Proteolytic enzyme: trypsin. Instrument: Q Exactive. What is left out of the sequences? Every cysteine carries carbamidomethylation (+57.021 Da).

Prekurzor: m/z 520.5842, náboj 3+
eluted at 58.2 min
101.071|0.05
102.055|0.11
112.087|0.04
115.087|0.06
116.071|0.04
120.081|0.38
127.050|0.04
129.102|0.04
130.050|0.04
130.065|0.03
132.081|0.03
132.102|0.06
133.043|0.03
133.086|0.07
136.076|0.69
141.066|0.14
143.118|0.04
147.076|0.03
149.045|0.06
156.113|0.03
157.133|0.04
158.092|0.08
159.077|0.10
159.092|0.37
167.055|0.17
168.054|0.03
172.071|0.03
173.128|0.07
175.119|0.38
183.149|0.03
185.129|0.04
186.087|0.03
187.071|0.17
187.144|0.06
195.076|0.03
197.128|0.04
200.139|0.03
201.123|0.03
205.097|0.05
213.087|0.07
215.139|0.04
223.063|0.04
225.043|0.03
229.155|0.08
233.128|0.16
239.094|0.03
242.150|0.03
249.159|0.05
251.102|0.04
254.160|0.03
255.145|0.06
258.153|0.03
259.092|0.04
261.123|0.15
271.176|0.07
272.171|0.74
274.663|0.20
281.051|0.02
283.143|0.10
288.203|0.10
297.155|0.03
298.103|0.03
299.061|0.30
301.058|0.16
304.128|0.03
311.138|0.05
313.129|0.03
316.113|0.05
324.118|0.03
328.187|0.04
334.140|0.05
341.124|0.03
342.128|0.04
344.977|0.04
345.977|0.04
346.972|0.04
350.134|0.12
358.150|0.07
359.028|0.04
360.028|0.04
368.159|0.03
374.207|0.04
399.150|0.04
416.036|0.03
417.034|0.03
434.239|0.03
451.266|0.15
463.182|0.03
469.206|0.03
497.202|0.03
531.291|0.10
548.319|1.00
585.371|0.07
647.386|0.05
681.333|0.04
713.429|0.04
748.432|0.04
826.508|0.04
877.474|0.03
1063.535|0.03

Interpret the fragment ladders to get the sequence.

Precursor (3+) at m/z 520.5842: neutral mass 1558.731 Da.

With water plus a proton (19.018) as the starting point, the y ladder from the C-terminus reads:
y1 175.119: +156.101 = R
y2 288.203: +113.084 = L/I
y3 451.266: +163.063 = Y
y4 548.319: +97.053 = P
y5 647.386: +99.067 = V
y6 748.432: +101.046 = T
y7 877.474: +129.042 = E
y? 1063.535: +186.061 = possibly W, or A + D, or E + G (order not shown)
From the last y ion up to MH+: 496.20 = a stretch that the mass alone does not identify

b ions in order from the N-terminus, measured from a proton (1.007):
b? 187.071: +186.064 = possibly W, or A + D, or E + G (order not shown)
b? 350.134: +163.063 = Y
b? 497.202: +147.068 = F

Putting the steps together: [186.064]YF[186.061]ETVPYLR. This is not a full sequence. Read L as L or I.

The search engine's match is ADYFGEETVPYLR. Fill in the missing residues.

186.064 Da is AD, whose residues add up to 186.064.
186.061 Da is GE, whose residues add up to 186.064.
Whole peptide: calculated 1558.730 Da, measured 1558.731.

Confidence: high
Peak identities: y1 175.12, y2 288.20, y3 451.27, y4 548.32, y4++ 274.66, y5 647.39, y6 748.43, y7 877.47, y9 1063.54, b2 187.07, b3 350.13, b4 497.20, y1-NH3 158.09, y2-NH3 271.18, y3-NH3 434.24, y4-NH3 531.29, a2 159.08, a4 469.21, internal TV-CO 173.13, internal VP 197.13, internal TV 201.12, internal FG 205.10, internal PY-CO 233.13, internal EE 259.09, internal PY 261.12, internal YF-CO 283.14, internal GEE-H2O 298.10, internal YF 311.14, internal GEE 316.11, internal FGE 334.14, internal YFG 368.16, internal PYL 374.21, internal FGEE 463.18, imm. E 102.06, imm. R-NH3 112.09, imm. F 120.08, imm. Y 136.08